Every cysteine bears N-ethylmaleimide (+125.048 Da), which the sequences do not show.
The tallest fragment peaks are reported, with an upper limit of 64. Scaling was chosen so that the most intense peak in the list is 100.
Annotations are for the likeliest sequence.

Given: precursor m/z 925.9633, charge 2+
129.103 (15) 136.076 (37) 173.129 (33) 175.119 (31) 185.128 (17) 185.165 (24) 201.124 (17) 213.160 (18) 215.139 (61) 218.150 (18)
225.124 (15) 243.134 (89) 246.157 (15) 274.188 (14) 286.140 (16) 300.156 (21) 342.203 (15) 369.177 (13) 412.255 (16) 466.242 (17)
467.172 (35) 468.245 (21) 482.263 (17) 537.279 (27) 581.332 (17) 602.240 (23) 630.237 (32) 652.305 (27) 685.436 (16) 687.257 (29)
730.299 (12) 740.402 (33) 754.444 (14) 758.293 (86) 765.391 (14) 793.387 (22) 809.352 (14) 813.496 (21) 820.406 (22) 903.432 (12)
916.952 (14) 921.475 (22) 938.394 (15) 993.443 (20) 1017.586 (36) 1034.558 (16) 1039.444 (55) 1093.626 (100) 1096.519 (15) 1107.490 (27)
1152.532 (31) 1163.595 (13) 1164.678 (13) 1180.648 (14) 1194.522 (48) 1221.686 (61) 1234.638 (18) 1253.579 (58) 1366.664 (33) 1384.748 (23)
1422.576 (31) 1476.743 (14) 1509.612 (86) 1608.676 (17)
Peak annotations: a2 173.13; y1 175.12; b2 201.12; y4 466.24; b5-17 468.25; b6-17 581.33; y7 809.35; y8 938.39; y9 1039.44; y10 1152.53; y11 1253.58; y12 1366.66
Match: TVNGLLTITENNN[Deamidated]GFSR
Conf.: 0.75
Alternative assignments: TVNGLLTITEN[Deamidated]NNGFSR, 0.05; TVNGLLTITENN[Deamidated]NGFSR, 0.05
Same sequence; the site is what is uncertain.
Species: Drosophila melanogaster | Precursor neutral mass: 1849.912 Da

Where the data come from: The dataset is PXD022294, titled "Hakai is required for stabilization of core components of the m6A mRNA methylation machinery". Organism(s): Drosophila melanogaster. The proteins had been digested by trypsin. The fragmentation method was HCD, and the measurements were made on Q Exactive Plus.